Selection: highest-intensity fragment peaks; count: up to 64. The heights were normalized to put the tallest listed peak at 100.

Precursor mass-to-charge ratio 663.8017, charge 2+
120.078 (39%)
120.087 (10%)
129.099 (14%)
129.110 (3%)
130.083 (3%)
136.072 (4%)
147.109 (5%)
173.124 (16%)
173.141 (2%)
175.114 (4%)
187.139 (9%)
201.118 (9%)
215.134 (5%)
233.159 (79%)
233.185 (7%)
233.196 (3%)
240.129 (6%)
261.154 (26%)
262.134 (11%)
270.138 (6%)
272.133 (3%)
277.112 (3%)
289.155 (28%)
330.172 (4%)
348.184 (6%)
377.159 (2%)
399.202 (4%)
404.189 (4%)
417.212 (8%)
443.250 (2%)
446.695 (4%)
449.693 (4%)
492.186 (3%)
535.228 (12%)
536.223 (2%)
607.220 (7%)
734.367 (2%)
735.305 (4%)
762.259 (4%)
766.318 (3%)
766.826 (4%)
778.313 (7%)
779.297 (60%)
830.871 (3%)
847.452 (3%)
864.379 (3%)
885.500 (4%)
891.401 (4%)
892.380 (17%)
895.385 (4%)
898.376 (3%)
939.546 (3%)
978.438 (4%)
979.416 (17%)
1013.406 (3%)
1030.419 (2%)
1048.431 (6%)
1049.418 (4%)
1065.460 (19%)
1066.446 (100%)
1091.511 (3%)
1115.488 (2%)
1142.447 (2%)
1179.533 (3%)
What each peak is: [(272.133, "y2-NH3+"), (404.189, "y3+"), (417.212, "b4-H2O+"), (446.695, "y7++"), (535.228, "y4+"), (779.297, "y6+"), (892.380, "y7+"), (979.416, "y8+"), (1048.431, "y9-H2O+"), (1049.418, "y9-NH3+"), (1066.446, "y9+"), (1179.533, "y10+")]
Peptide: FISSLN[Deamidated]EMDNR
Posterior probability: 99%
Modified residues: deamidation on N6
Molecular formula: C55H87N15O21S
Theoretical neutral mass: 1325.5922 Da
Bond coverage: 7 of 10
Organism: Homo sapiens
Measured neutral mass: 1325.589 Da

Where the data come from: Sample: Homo sapiens. Protein cleavage by trypsin. Peptide fragmentation: HCD.